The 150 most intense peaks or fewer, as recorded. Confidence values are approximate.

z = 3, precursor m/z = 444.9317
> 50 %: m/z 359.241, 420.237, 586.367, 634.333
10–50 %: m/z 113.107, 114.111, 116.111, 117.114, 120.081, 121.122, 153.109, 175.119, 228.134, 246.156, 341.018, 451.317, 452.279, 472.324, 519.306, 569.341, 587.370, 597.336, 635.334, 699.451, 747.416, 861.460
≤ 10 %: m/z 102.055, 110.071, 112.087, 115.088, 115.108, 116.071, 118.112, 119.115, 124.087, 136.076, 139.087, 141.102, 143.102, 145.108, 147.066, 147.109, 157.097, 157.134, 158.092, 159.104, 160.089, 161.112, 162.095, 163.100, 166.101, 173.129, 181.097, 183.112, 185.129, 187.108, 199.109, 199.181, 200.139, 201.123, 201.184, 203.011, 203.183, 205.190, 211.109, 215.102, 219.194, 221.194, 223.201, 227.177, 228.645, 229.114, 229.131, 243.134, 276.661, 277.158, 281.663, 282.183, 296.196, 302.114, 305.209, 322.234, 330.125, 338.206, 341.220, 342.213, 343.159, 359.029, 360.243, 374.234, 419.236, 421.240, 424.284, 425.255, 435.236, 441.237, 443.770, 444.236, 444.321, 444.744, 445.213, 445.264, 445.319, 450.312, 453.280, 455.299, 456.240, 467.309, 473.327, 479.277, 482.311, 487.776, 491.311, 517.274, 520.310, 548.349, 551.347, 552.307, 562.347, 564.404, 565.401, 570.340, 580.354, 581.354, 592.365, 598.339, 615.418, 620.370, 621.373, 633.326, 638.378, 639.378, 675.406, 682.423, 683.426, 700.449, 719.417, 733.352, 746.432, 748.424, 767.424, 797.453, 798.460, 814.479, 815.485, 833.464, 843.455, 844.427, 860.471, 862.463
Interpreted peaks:
112.087 → immonium R-NH3
113.107 → tag reporter
114.111 → tag reporter
115.108 → tag reporter
116.111 → tag reporter
117.114 → tag reporter
118.112 → tag reporter
119.115 → tag reporter
121.122 → tag reporter
157.134 → LA-CO internal
158.092 → y1-NH3+
175.119 → y1+
185.129 → LA internal
187.108 → VD-CO internal
199.181 → IL-CO internal
200.139 → LN-CO internal
215.102 → VD internal
227.177 → IL internal
228.134 → LN internal
229.131 → y2-NH3+
246.156 → y2+
341.220 → LNI internal
342.213 → y3-NH3+
343.159 → DLN internal
359.241 → y3+
360.243 → y3+ isotope
420.237 → b1+
421.240 → b1+ isotope
455.299 → y4-NH3+
472.324 → y4+
473.327 → y4+ isotope
491.311 → a2+
519.306 → b2+
520.310 → b2+ isotope
569.341 → y5-NH3+
570.340 → y5-NH3+ isotope
586.367 → y5+
587.370 → y5+ isotope
634.333 → b3+
635.334 → b3+ isotope
682.423 → y6-NH3+
683.426 → y6-NH3+ isotope
699.451 → y6+
700.449 → y6+ isotope
747.416 → b4+
748.424 → b4+ isotope
797.453 → y7-NH3+
798.460 → y7-NH3+ isotope
814.479 → y7+
815.485 → y7+ isotope
833.464 → a5+
843.455 → b5-H2O+
844.427 → b5-NH3+
861.460 → b5+
862.463 → b5+ isotope
Proposed peptide: (itraq8)-DVDLNILAR
Estimated probability: 99%
Modified residues: an iTRAQ 8-plex tag on the N-terminus; Calculated mass: 1331.7716 Da; Cleavages seen: 8 of 8; Protein match: AAA+ ATPase domain-containing protein (PTTT1_LOCUS16708, A0A8J9X1F7); Protein positions: 268-276; Protein's organism: Phaeodactylum tricornutum; Neutral mass: 1331.773 Da

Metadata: The sample was sourced from Phaeodactylum tricornutum. Experimental condition: material: cells. The sample was digested using trypsin. The data come from LTQ Orbitrap Velos.